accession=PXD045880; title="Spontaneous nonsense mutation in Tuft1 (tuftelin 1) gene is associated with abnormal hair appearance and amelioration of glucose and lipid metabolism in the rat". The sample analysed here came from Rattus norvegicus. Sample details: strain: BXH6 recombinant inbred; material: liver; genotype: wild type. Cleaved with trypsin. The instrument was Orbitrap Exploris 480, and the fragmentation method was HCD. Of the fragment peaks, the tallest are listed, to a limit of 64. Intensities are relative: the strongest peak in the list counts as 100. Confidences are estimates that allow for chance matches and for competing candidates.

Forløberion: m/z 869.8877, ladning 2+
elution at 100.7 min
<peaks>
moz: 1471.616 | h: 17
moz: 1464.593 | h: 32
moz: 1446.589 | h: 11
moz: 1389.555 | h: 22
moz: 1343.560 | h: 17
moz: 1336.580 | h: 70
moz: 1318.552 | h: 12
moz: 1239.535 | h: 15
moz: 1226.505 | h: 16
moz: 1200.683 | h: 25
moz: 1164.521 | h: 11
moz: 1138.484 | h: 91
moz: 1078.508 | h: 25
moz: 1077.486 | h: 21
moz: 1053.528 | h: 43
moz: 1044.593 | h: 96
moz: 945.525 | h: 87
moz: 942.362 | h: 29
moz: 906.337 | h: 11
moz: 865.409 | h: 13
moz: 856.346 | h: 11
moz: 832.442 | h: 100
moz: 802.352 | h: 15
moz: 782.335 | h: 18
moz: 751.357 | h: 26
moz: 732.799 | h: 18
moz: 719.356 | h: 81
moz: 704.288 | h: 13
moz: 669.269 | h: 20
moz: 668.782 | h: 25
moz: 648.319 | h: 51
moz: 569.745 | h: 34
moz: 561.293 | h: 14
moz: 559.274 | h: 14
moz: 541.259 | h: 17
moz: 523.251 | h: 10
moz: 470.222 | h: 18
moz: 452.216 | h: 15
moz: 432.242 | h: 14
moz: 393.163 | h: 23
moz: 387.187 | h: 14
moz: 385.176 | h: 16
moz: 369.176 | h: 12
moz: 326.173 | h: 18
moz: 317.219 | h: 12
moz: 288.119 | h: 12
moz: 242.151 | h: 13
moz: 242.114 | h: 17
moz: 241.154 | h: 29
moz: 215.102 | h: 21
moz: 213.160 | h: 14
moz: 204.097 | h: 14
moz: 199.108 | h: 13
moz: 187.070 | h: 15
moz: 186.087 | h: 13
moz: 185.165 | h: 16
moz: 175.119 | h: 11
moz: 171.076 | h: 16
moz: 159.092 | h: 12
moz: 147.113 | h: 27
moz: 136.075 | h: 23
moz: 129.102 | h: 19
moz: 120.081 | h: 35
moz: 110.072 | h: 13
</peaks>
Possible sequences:
#1 VDTSPTPVSWDVMC[Methylthio]R, probability 90%
PTMs: methylthio (MMTS) blocking on C14; Monoisotopic mass: 1737.7524 Da; Matched intensity: 18%; Stretches of unproven order: V1-D2, T3-S4, P7-V8, S9-C14
Peak assignments: 175.12 = y1, 942.36 = y7, 1138.48 = y9, 569.75 = y9 2+, 1239.54 = y10, 1336.58 = y11, 215.10 = b2, 159.09 = immonium W